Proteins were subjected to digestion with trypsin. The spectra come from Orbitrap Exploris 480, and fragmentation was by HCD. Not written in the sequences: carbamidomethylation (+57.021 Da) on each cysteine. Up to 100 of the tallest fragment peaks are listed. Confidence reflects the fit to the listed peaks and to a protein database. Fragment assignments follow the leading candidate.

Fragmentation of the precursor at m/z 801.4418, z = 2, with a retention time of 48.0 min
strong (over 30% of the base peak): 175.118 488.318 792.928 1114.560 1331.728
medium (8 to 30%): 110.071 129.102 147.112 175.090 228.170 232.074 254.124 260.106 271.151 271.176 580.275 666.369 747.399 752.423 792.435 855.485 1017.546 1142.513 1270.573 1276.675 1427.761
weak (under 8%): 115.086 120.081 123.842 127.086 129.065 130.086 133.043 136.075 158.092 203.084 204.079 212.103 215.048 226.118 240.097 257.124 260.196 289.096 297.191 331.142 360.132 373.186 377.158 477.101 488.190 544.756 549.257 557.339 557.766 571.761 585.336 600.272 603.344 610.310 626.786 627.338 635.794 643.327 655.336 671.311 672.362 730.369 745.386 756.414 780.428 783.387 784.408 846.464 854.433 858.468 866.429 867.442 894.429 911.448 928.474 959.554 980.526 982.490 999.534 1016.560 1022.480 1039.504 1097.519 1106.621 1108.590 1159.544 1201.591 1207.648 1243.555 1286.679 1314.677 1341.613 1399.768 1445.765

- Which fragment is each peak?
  {"y1": 175.12, "y4": 488.32, "y5": 603.34, "y7": 747.40, "y8": 846.46, "y9": 959.55, "y10": 1106.62, "y12": 1331.73, "y12++": 666.37, "b2": 271.15, "b5": 643.33, "b6": 756.41, "b7": 855.49, "b9": 999.53, "b10": 1114.56, "b11": 1201.59, "b12": 1314.68, "b13": 1427.76, "y1-NH3": 158.09, "y2-NH3": 271.18, "y5-H2O": 585.34, "y6-H2O": 672.36, "y7-NH3": 730.37, "b2-NH3": 254.12, "a12": 1286.68, "a13": 1399.77, "p-H2O++": 792.44, "p-NH3++": 792.93, "internal PQ": 226.12, "internal PQF": 373.19, "immonium F": 120.08}

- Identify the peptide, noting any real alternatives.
  NRPQFLVGSN[Deamidated]SLLR
Estimated probability: 99%

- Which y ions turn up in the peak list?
  y1, y4, y5, y7, y8, y9, y10 and y12.